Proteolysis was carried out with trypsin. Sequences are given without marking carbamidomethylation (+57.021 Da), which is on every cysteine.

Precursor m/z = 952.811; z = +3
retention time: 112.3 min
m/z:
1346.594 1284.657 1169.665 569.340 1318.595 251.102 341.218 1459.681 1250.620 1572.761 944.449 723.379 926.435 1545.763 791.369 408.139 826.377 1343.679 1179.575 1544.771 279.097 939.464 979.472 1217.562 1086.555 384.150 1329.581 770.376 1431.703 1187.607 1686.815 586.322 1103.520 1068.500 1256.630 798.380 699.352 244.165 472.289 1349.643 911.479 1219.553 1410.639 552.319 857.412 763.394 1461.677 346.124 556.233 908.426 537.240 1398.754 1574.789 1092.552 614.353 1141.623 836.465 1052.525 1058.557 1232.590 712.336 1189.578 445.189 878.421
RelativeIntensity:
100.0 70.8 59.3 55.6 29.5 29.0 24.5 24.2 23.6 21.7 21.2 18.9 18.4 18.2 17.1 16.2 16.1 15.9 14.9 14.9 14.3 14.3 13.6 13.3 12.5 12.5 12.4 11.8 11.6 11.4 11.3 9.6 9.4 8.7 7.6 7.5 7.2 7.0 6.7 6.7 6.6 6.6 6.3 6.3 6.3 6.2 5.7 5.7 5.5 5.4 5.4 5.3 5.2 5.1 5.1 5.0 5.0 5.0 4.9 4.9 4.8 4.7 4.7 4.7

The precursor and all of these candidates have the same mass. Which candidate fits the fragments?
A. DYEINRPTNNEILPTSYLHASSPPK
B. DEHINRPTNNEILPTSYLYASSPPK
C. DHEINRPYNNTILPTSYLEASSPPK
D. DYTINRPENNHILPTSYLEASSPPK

Pick A, DYEINRPTNNEILPTSYLHASSPPK. Count of matched b and y ions: 16 for A, 3 for B, 4 for C and 7 for D.

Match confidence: 99%
Peak identities: {"244.17": "y2", "341.22": "y3", "586.32": "y6", "723.38": "y7", "836.47": "y8", "1086.56": "y10", "1187.61": "y11", "1284.66": "y12", "279.10": "b2", "408.14": "b3", "791.37": "b6", "1103.52": "b9", "1217.56": "b10", "1346.59": "b11", "1459.68": "b12", "1572.76": "b13", "1329.58": "b11-NH3", "251.10": "a2", "1318.60": "a11", "1544.77": "a13", "556.23": "internal PTNNE", "1545.76": "a13+i"}